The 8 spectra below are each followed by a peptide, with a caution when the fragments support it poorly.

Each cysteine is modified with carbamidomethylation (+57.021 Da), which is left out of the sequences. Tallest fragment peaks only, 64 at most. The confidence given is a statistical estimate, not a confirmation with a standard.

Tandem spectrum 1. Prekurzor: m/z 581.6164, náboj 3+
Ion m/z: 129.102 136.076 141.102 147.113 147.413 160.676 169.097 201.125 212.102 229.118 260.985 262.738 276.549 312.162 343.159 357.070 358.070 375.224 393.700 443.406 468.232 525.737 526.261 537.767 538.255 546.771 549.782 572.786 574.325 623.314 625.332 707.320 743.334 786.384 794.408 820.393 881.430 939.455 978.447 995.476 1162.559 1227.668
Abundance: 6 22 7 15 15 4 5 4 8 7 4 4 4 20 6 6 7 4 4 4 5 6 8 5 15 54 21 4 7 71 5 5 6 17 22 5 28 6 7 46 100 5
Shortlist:
1. DKADQGQLTYPYSTR	good
Explained intensity: 26%
Neutral mass: 1741.827 Da
What each peak is: 136.076 immonium Y; 312.162 y5^2; 393.700 y6^2; 526.261 y4; 623.314 y5; 743.334 b7; 786.384 y6; 939.455 b9-18

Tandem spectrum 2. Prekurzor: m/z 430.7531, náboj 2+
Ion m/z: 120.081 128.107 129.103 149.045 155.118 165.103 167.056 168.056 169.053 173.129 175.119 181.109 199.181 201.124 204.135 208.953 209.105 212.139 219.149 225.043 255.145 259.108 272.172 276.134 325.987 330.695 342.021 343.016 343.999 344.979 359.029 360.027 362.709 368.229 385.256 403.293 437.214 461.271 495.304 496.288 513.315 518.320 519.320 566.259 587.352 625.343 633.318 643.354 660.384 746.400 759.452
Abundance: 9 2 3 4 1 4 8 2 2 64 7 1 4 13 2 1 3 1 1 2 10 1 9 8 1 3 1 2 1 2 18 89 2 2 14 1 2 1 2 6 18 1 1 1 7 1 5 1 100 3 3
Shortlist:
1. TVFQLPR	firm
Explained intensity: 59%
From protein: Elongator complex protein 1 (LOC113503364, A0A7E5WLQ1)
Neutral mass: 859.492 Da
What each peak is: 120.081 immonium F; 173.129 a2; 175.119 y1; 201.124 b2; 255.145 y2-17; 272.172 y2; 276.134 int. FQ; 330.695 y5^2; 368.229 y3-17; 385.256 y3; 495.304 y4-18; 496.288 y4-17; 513.315 y4; 643.354 y5-17; 660.384 y5; 759.452 y6

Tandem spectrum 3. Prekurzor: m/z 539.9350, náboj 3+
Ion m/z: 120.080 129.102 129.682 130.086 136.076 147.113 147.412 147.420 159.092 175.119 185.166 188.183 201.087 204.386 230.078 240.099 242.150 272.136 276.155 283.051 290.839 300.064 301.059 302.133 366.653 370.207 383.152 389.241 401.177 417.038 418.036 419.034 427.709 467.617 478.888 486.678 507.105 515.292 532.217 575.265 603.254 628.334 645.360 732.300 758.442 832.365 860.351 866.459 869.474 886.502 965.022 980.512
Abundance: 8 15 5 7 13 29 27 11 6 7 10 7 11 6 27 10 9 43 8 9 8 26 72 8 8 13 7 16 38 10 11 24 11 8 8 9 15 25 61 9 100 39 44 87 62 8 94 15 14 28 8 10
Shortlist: unknown
Neutral mass: 1616.783 Da

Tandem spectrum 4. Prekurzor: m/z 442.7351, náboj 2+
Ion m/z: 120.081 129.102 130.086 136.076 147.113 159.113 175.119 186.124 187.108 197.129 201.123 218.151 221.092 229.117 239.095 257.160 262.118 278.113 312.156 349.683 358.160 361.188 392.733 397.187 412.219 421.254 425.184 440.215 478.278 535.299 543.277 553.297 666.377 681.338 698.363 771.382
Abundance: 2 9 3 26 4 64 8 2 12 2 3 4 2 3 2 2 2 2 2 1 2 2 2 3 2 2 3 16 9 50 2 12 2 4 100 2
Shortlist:
1. SVYGGFVR	good
Explained intensity: 79%
Neutral mass: 883.456 Da
What each peak is: 120.081 immonium F; 136.076 immonium Y; 159.113 a2; 175.119 y1; 187.108 b2; 221.092 int. YG; 257.160 y2-17; 262.118 int. GGF; 278.113 int. YGG; 349.683 y6^2; 361.188 int. GGFV; 421.254 y3; 425.184 int. YGGF; 478.278 y4; 535.299 y5; 681.338 y6-17; 698.363 y6

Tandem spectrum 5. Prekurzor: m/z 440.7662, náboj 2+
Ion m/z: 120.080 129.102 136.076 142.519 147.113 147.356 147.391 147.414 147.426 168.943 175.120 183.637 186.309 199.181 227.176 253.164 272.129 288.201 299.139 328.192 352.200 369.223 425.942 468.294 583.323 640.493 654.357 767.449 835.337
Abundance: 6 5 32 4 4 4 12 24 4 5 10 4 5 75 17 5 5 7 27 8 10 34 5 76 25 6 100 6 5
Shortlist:
1. LIADVPPR	firm
Explained intensity: 67%
From protein: NADH dehydrogenase [ubiquinone] iron-sulfur protein 6, mitochondrial (LOC113501568, A0A7E5WD28)
Neutral mass: 879.518 Da
What each peak is: 175.120 y1; 199.181 a2; 227.176 b2; 352.200 y3-17; 369.223 y3; 468.294 y4; 583.323 y5; 654.357 y6; 767.449 y7

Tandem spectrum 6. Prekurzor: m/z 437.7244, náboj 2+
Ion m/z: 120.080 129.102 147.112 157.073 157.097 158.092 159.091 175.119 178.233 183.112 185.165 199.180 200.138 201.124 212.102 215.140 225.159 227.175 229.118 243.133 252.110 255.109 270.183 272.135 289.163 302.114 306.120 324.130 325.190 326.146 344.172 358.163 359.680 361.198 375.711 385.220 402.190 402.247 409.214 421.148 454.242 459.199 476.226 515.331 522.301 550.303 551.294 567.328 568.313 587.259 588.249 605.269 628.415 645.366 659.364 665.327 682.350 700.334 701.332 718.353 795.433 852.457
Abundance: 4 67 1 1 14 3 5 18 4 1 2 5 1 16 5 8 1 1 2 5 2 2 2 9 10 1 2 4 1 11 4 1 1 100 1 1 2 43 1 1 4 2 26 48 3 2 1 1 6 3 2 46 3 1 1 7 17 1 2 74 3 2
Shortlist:
1. GVLEDWR	good
Explained intensity: 62%
Neutral mass: 873.434 Da
What each peak is: 129.102 a2; 157.097 b2; 158.092 y1-17; 159.091 immonium W; 175.119 y1; 215.140 int. LE-28; 243.133 int. LE; 270.183 b3; 302.114 int. DW; 344.172 y2-17; 358.163 int. LED; 359.680 y5^2; 361.198 y2; 409.214 y6^2; 459.199 y3-17; 476.226 y3; 587.259 y4-18; 605.269 y4; 700.334 b6; 701.332 y5-17; 718.353 y5

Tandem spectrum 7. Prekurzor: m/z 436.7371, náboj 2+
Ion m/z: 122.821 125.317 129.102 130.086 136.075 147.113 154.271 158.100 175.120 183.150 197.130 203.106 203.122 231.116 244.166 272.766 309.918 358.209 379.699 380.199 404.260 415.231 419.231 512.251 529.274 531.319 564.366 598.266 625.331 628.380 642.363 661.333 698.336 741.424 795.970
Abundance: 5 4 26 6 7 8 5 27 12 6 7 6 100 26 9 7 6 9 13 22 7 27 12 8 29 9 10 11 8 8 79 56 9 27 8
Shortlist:
1. MVINGPNK	firm
Explained intensity: 57%
From protein: DNA-directed RNA polymerase subunit (LOC113498815, A0A7E5W2L6)
Neutral mass: 871.460 Da
What each peak is: 129.102 y1-18; 130.086 y1-17; 147.113 y1; 203.122 a2; 231.116 b2; 358.209 y3; 415.231 y4; 512.251 y5-17; 529.274 y5; 625.331 y6-17; 642.363 y6; 741.424 y7

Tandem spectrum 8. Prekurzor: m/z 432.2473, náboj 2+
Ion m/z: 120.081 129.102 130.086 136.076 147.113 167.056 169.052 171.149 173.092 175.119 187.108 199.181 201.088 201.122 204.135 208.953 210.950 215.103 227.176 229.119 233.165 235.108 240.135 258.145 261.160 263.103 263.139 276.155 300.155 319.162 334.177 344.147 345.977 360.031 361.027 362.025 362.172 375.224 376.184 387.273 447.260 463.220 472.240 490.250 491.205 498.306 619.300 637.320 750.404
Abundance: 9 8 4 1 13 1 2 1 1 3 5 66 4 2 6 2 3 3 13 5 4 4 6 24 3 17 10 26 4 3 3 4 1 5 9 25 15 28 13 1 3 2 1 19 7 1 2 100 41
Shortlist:
1. LLFDVEK	good
Explained intensity: 80%
From protein: mRNA cap guanine-N(7) methyltransferase (LOC113493284, A0A7E5VFC8)
Neutral mass: 862.480 Da
What each peak is: 120.081 immonium F; 129.102 y1-18; 130.086 y1-17; 147.113 y1; 187.108 int. DV-28; 199.181 a2; 201.122 int. VE-28; 215.103 int. DV; 227.176 b2; 229.119 int. VE; 233.165 int. LF-28; 235.108 int. FD-28; 258.145 y2-18; 261.160 int. LF; 263.103 int. FD; 276.155 y2; 319.162 y5^2; 344.147 int. DVE; 362.172 int. FDV; 375.224 y3; 376.184 int. LFD; 472.240 y4-18; 490.250 y4; 637.320 y5; 750.404 y6

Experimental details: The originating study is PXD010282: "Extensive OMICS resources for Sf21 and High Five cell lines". The study covers Spodoptera frugiperda and Trichoplusia ni. The proteins had been digested by trypsin. Note that fragments of known charge are reported as if singly charged.